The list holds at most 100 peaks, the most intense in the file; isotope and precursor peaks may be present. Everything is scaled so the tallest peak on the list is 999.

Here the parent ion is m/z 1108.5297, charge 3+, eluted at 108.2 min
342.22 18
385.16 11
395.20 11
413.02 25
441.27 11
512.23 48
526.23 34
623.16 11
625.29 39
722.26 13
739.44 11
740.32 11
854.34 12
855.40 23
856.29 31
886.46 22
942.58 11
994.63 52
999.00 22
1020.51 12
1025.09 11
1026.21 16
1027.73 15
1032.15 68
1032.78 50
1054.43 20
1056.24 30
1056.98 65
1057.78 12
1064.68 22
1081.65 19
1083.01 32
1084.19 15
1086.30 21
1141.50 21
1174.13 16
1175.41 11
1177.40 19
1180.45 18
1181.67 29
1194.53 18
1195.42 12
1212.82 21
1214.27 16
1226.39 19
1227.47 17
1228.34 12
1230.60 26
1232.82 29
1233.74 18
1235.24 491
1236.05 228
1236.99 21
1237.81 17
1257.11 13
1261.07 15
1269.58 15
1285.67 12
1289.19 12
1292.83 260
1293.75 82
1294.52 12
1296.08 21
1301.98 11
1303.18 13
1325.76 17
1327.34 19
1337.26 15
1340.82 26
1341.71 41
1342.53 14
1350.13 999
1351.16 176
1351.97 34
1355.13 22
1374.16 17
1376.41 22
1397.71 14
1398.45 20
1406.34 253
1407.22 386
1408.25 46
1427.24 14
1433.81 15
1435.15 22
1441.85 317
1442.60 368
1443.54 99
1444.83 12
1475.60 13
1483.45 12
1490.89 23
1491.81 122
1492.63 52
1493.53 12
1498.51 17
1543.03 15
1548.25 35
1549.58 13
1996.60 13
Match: VEIVAIN[+0.9840]DPFIDLNYMVYMFQYDSTHGK 75%; or VEIVAINDPFIDLN[+0.9840]YMVYMFQYDSTHGK 5%
Neutral mass: 3322.567 Da
Fragment matches, taking the likeliest candidate:
1376.41,y11
999.00,y16++
1235.24,y20++
1292.83,y21++
1350.13,y22++
1406.34,y23++
1442.60,y24++
1491.81,y25++
1548.25,y26++
1032.78,y26+++
625.29,b6
855.40,b8
1212.82,b11
1340.82,b22++
1441.85,b24++

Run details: Protease: trypsin. Which fragmentation method? CID. Fragment m/z values are accurate only to about 0.5.